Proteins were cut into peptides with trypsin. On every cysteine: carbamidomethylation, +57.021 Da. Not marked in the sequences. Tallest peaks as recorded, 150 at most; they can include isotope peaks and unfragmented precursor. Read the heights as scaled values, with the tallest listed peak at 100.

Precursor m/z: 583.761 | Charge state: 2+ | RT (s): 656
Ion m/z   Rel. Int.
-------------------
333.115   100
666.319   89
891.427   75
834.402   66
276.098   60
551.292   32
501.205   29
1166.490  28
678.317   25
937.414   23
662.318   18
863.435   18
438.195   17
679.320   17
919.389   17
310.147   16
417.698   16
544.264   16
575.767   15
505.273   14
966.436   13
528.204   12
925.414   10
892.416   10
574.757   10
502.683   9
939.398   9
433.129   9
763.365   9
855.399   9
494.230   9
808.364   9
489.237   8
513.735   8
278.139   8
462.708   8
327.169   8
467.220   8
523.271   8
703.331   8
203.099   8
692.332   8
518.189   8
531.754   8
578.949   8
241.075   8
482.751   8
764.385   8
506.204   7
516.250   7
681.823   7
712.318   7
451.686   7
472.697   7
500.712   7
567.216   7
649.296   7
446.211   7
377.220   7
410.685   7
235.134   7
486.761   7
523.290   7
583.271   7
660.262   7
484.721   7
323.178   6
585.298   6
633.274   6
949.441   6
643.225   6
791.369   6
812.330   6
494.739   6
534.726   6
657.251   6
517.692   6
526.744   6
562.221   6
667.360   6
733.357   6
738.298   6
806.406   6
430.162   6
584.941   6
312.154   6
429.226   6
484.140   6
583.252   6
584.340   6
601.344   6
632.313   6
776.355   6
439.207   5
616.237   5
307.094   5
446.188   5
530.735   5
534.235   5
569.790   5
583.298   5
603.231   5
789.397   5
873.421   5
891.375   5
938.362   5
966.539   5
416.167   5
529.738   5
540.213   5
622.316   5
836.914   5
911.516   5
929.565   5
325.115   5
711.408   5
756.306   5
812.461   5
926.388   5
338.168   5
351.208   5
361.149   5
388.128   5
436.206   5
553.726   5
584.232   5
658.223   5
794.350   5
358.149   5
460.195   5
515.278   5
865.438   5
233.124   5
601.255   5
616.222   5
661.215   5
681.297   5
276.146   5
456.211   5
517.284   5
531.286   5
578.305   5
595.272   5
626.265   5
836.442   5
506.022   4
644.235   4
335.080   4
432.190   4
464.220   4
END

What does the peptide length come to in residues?
It contains 11 residues.

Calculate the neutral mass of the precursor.
Taking the proton mass 1.00728 off the m/z and then multiplying by 2 gives 1165.507 Da.

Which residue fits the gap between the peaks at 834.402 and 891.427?
Difference 57.025, in line with glycine (G) (residue mass 57.021).

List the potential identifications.
ATHQLDPAGPC - 99%

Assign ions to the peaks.
333.115: y3
666.319: b6
891.427: b9
834.402: b8
276.098: y2
551.292: b5
501.205: y5
310.147: b3
417.698: b8++
574.757: precursor-H2O++
763.365: b7
494.230: int(HQLD)
649.296: b6-NH3
446.211: b9++
523.290: a5
494.739: b10++
806.406: a8
616.237: y6
873.421: b9-H2O
276.146: b5++

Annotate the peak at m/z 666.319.
The ion b6 accounts for m/z 666.319: the first 6 residues (ATHQLD), charge 1+.